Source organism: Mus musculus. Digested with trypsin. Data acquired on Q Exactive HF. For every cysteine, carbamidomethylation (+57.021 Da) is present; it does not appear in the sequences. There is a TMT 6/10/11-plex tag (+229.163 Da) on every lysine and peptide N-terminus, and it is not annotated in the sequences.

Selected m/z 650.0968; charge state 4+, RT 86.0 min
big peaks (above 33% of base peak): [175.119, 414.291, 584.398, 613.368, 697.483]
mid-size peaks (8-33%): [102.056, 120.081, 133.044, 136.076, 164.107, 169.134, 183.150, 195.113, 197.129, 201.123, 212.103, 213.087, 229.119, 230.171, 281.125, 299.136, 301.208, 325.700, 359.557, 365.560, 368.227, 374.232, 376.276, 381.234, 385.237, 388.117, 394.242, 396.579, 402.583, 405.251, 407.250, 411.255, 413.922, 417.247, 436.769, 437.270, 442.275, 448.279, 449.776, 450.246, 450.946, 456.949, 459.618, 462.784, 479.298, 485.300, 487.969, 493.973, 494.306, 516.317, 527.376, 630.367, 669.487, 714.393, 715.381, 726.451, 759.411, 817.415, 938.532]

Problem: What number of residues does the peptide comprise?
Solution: Residue count: 21.

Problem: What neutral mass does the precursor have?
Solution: From (m/z − 1.00728) × 4 we get 2596.358 Da.

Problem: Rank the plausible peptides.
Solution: AILGLPNSVEEM[+15.9949]CPDIPVLER
P(correct): 99%

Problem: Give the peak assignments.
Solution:
- 175.119: y1
- 417.247: y3
- 516.317: y4
- 613.368: y5
- 726.451: y6
- 938.532: y8
- 301.208: b1
- 414.291: b2
- 527.376: b3
- 584.398: b4
- 697.483: b5
- 669.487: a5
- 281.125: int(PNS-H2O)
- 299.136: int(PNS)
- 102.056: imm(E)
- 133.044: imm(C(cam))
- 230.171: intact tag

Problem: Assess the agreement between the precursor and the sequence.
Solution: The calculated value is m/z 650.0934, and the resulting error is +5.3 ppm.